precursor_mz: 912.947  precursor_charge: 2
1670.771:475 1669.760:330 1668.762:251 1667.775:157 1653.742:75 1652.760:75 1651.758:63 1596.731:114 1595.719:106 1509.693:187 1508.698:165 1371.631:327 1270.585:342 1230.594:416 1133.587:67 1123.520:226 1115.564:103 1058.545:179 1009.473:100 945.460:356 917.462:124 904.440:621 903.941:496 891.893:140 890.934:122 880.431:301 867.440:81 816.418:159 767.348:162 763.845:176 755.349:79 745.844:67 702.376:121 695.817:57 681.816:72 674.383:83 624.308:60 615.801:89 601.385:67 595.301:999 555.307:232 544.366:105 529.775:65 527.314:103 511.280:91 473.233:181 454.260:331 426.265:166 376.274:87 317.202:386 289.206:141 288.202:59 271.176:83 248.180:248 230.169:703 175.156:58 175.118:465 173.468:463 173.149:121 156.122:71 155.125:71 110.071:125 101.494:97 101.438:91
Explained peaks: imm H 110.07; y1 175.12; cleaved tag 230.17; y2-NH3 271.18; y2 288.20; a1 289.21; b1 317.20; a2 426.27; b2 454.26; b6++ 473.23; a3 527.31; b7++ 529.78; b3 555.31; y4 595.30; b9++ 615.80; a4 674.38; b10++ 695.82; b4 702.38; y12-H2O++ 745.84; y6 767.35; b5 816.42; y7 880.43; prec-H2O++ 903.94; prec-NH3++ 904.44; a6 917.46; b6 945.46; y8 1009.47; b7 1058.55; b8 1115.56; y9 1123.52; b9 1230.59; y10 1270.59; y11 1371.63; y12 1508.70; y12 isotope 1509.69
Candidate: (tmt)-SHTFNEIGDC(cam)FIR (very high)
PTMs: a TMT 6/10/11-plex tag on the N-terminus and carbamidomethylation on C10 | Theoretical neutral mass: 1823.8828 Da | Share of listed intensity explained: 68% | From protein: Putative lipid-binding protein (CTHT_0056130, G0SC68) | Organism: Chaetomium thermophilum | Measured neutral mass: 1823.879 Da | Order taken from the database: none

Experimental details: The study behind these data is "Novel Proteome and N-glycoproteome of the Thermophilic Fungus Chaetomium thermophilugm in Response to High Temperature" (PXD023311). The origin of the sample is Thermochaetoides thermophila. Sample details: strain: CGMCC 3.17990; material: mycelium; medium: CCM medium; time: 3 days growth; temperature: 30, 50 and 55 °C mixed in one TMT set; fraction: 3. Protease for the digest: trypsin. The spectra come from Q Exactive Plus, and fragmentation was by HCD.